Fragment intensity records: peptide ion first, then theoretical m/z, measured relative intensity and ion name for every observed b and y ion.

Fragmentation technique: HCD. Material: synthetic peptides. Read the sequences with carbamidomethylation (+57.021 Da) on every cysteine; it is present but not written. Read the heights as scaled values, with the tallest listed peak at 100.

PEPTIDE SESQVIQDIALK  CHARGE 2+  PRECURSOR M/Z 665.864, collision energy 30
147.11 10 y_1+
217.08 48 b_2+
260.20 9 y_2+
304.11 9 b_3+
331.23 17 y_3+
400.75 2 y_7++
432.17 13 b_4+
444.32 12 y_4+
514.31 2 y_9++
531.24 14 b_5+
557.83 3 y_10++
559.34 15 y_5+
644.33 2 b_6+
687.40 39 y_6+
800.49 100 y_7+
887.41 2 b_8+
899.56 64 y_8+
1027.61 10 y_9+
1114.65 29 y_10+

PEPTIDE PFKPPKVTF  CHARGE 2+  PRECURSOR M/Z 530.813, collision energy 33
166.09 31 y_1+
245.13 18 b_2+
267.13 17 y_2+
344.71 2 y_6++
373.22 6 b_3+
397.75 4 b_7++
408.75 5 y_7++
448.27 12 b_8++
494.30 3 y_4+
591.35 11 y_5+
688.40 100 y_6+
794.49 7 b_7+
816.50 18 y_7+
963.57 9 y_8+

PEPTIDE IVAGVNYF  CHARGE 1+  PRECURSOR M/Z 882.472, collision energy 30
166.09 34 y_1+
213.16 53 b_2+
284.20 19 b_3+
329.15 21 y_2+
341.22 100 b_4+
440.29 17 b_5+
443.19 13 y_3+
554.33 15 b_6+

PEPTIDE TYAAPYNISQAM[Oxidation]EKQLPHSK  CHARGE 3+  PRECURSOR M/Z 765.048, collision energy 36
147.11 6 y_1+
234.14 8 y_2+
265.12 100 b_2+
336.16 81 b_3+
371.20 12 y_3+
407.19 7 b_4+
468.26 67 y_4+
581.34 9 y_5+
667.31 2 b_6+
700.35 11 y_12++
709.40 6 y_6+
756.90 4 y_13++
813.92 8 y_14++
837.49 8 y_7+
895.45 7 y_15++
943.98 18 y_16++
966.54 7 y_8+
1015.01 3 y_18++
1113.57 4 y_9+
1184.61 8 y_10+
1312.67 3 y_11+
1399.70 10 y_12+
1512.78 3 y_13+

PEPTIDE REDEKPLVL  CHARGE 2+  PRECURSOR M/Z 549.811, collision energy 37
132.10 5 y_1+
231.17 16 y_2+
286.15 4 b_2+
329.66 2 b_5++
378.19 33 b_6++
401.18 50 b_3+
434.73 27 b_7++
441.31 5 y_4+
484.26 10 b_8++
530.22 51 b_4+
658.32 100 b_5+
755.37 3 b_6+
868.45 20 b_7+

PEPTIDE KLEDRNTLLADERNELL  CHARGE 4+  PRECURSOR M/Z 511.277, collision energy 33
132.10 100 y_1+
242.19 5 b_2+
245.19 9 y_2+
321.68 1 b_5++
429.23 14 b_7++
485.77 33 b_8++
518.95 3 b_13+++
519.62 2 y_13+++
542.31 21 b_9++
556.96 16 b_14+++
557.96 2 y_14+++
577.83 5 b_10++
599.97 87 b_15+++
600.97 14 y_15+++
635.34 11 b_11++
637.67 6 b_16+++
638.67 2 y_16+++
644.37 3 y_5+
700.87 3 y_12++
756.40 2 b_6+
773.42 2 y_6+
777.92 2 b_13++
834.94 4 b_14++
857.45 2 b_7+
888.44 1 y_7+
899.46 28 b_15++
900.96 3 y_15++
970.53 3 b_8+

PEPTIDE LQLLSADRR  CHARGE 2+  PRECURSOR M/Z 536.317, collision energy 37
175.12 52 y_1+
242.15 100 b_2+
302.66 3 y_5++
331.22 49 y_2+
355.23 31 b_3+
359.20 6 y_6++
415.75 16 y_7++
446.25 2 y_3+
468.32 2 b_4+
479.78 34 y_8++
517.28 2 y_4+
555.35 1 b_5+
604.32 11 y_5+
717.40 9 y_6+
741.41 3 b_7+
830.48 11 y_7+
897.52 4 b_8+
958.54 10 y_8+

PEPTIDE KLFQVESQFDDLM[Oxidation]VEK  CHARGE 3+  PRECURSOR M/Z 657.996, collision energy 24
147.11 15 y_1+
242.19 6 b_2+
259.16 3 b_4++
276.16 10 y_2+
308.69 4 b_5++
318.18 1 y_5++
373.22 17 b_6++
375.22 13 y_3+
375.69 2 y_6++
389.25 10 b_3+
416.73 15 b_7++
433.20 5 y_7++
480.76 8 b_8++
506.74 32 y_8++
517.31 21 b_4+
522.26 18 y_4+
554.30 10 b_9++
570.77 5 y_9++
611.81 4 b_10++
614.28 10 y_10++
616.38 49 b_5+
635.34 18 y_5+
669.32 5 b_11++
678.80 4 y_11++
725.86 3 b_12++
745.42 51 b_6+
750.37 39 y_6+
792.37 2 y_13++
799.38 5 b_13++
832.46 20 b_7+
848.92 2 b_14++
865.40 100 y_7+
913.44 2 b_15++
960.51 50 b_8+
1012.47 75 y_8+
1107.58 3 b_9+
1140.52 4 y_9+
1227.56 6 y_10+
1337.64 2 b_11+
1356.60 1 y_11+

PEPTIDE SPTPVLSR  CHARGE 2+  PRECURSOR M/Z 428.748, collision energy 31
175.12 6 y_1+
185.09 20 b_2+
262.15 5 y_2+
286.14 7 b_3+
286.18 26 y_5++
336.71 2 y_6++
375.24 19 y_3+
385.23 2 y_7++
474.30 17 y_4+
571.36 100 y_5+
672.40 24 y_6+
682.38 2 b_7+
769.46 2 y_7+

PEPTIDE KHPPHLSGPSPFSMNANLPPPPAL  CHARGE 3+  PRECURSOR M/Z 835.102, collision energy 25
132.10 2 y_1+
266.16 7 b_2+
300.19 21 y_3+
397.24 47 y_4+
494.30 33 y_5+
519.78 3 b_10++
591.35 63 y_6+
641.84 3 b_12++
710.41 1 b_6+
750.87 2 b_14++
807.90 4 b_15++
843.41 6 b_16++
900.44 26 b_17++
956.98 100 b_18++
1005.50 37 b_19++
1054.03 30 b_20++
1102.56 18 b_21++
1186.60 5 b_23++